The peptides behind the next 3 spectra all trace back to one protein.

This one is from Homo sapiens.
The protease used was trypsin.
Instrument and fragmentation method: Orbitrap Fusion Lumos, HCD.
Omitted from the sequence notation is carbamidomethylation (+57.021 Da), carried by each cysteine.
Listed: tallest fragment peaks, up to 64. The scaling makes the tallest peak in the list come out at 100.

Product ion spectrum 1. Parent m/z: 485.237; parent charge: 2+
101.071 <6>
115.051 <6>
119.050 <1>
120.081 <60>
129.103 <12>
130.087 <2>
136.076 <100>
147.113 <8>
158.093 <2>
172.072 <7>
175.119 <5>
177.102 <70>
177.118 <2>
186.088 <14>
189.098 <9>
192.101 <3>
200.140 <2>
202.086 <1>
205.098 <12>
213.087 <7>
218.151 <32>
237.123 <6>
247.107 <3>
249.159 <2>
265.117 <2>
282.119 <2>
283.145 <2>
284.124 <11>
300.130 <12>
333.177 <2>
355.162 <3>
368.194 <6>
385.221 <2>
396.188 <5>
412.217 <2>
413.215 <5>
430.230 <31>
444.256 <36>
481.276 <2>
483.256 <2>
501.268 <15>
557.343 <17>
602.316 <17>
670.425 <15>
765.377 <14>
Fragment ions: 120.08 [Imm-F]; 129.10 [y1-H2O]; 130.09 [y1-NH3]; 136.08 [Imm-Y]; 147.11 [y1]; 177.10 [a2]; 200.14 [y2-H2O]; 205.10 [b2]; 213.09 [int(PD)]; 218.15 [y2]; 237.12 [int(YT-CO)]; 247.11 [int(YT-H2O)]; 265.12 [int(YT)]; 284.12 [int(APD)]; 333.18 [y3]; 355.16 [int(APDA)]; 412.22 [y4-H2O]; 430.23 [y4]; 483.26 [y5-H2O]; 501.27 [y5]; 602.32 [y6]; 765.38 [y7]
Candidate peptides: {"GFYTAPDAK": 0.99}

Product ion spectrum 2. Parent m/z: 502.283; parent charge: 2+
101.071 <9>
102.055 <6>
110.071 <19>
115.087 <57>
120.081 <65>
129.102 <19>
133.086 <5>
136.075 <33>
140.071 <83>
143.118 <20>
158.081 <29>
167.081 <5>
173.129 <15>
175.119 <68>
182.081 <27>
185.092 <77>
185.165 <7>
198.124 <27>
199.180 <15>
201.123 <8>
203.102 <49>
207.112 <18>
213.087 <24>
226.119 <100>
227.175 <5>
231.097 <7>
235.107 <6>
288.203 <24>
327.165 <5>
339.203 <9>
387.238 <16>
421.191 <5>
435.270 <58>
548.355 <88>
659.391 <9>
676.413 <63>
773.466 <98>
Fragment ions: 101.07 [Imm-Q]; 102.06 [a1]; 120.08 [Imm-F]; 175.12 [y1]; 198.12 [int(PQ-CO)]; 203.10 [a2]; 213.09 [b2-H2O]; 226.12 [int(PQ)]; 231.10 [b2]; 288.20 [y2]; 327.17 [int(TPQ)]; 339.20 [int(PQL)]; 387.24 [y6++]; 435.27 [y3]; 548.36 [y4]; 659.39 [y5-NH3]; 676.41 [y5]; 773.47 [y6]
Candidate peptides: {"ETPQLFLR": 0.99}

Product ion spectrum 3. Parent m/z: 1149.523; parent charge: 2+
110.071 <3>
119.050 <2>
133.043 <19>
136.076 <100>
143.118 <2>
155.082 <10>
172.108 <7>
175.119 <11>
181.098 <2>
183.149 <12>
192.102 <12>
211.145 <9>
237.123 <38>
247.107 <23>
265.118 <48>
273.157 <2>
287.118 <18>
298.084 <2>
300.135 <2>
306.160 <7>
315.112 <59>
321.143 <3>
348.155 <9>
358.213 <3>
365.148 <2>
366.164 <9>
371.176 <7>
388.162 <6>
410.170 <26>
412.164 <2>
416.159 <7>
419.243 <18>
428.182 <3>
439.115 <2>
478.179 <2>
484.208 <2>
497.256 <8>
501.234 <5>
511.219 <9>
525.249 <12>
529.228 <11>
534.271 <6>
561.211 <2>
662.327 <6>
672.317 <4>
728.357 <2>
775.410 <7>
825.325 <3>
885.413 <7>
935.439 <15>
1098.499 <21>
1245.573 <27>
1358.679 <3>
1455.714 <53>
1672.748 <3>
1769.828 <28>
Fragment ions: 133.04 [Imm-C(cam)]; 136.08 [Imm-Y]; 155.08 [int(PG)]; 175.12 [y1]; 183.15 [int(PI-CO)]; 211.15 [int(PI)]; 237.12 [a2]; 247.11 [b2-H2O]; 265.12 [b2]; 306.16 [y2]; 315.11 [int(PGC)]; 348.16 [int(TYT-H2O)]; 358.21 [int(PIF)]; 366.16 [int(TYT)]; 371.18 [int(CPI)]; 410.17 [b3-H2O]; 412.16 [int(PGCP)]; 416.16 [int(TPGC)]; 419.24 [y3]; 428.18 [b3]; 501.23 [a4]; 511.22 [b4-H2O]; 525.25 [int(PGCPI)]; 529.23 [b4]; 534.27 [y4]; 662.33 [y5]; 672.32 [int(PGCPIF)]; 728.36 [y11++]; 775.41 [y6]; 825.33 [b7-H2O]; 885.41 [y14++]; 935.44 [y7]; 1098.50 [y8]; 1245.57 [y9]; 1455.71 [y11]; 1672.75 [y13]; 1769.83 [y14]
Candidate peptides: {"YTYTPGCPIFYCLQDIMR": 0.99}

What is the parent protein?
Krev interaction trapped protein 1 (KRIT1, O00522).

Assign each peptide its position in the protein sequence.
YTYTPGCPIFYCLQDIMR (123-140), ETPQLFLR (502-509), GFYTAPDAK (542-550).

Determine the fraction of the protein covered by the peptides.
Coverage: 35 of 736 residues, 5%.